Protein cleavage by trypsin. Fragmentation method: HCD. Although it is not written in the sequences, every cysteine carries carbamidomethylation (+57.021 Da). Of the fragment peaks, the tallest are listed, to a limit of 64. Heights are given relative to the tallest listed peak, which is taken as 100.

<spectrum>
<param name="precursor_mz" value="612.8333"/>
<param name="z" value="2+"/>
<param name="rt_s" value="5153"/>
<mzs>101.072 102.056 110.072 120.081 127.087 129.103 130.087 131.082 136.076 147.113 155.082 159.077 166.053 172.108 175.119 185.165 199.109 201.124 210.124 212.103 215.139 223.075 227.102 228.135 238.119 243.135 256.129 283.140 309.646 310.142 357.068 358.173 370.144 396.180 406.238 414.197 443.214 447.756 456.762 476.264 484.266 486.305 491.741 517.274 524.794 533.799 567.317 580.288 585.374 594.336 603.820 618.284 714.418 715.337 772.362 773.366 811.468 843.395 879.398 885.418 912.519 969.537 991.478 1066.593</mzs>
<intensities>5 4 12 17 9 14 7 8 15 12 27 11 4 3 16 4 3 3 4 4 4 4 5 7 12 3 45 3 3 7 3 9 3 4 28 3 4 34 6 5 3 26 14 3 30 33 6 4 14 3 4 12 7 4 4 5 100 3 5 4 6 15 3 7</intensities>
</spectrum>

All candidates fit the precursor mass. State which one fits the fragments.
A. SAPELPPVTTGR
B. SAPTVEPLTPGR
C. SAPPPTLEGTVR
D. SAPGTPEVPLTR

Answer D: SAPGTPEVPLTR.

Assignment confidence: 0.99
Interpreted peaks:
imm E	102.06
internal PG-CO	127.09
a2	131.08
internal PG	155.08
b2	159.08
y1	175.12
internal TP	199.11
internal LT	215.14
internal PE	227.10
a3	228.14
b3-H2O	238.12
b3	256.13
y7^2	406.24
b5	414.20
y8-H2O^2	447.76
y8^2	456.76
y9-H2O^2	476.26
y4	486.31
y10-H2O^2	524.79
y10^2	533.80
y5	585.37
y6	714.42
y7	811.47
y8	912.52
y9	969.54
y10	1066.59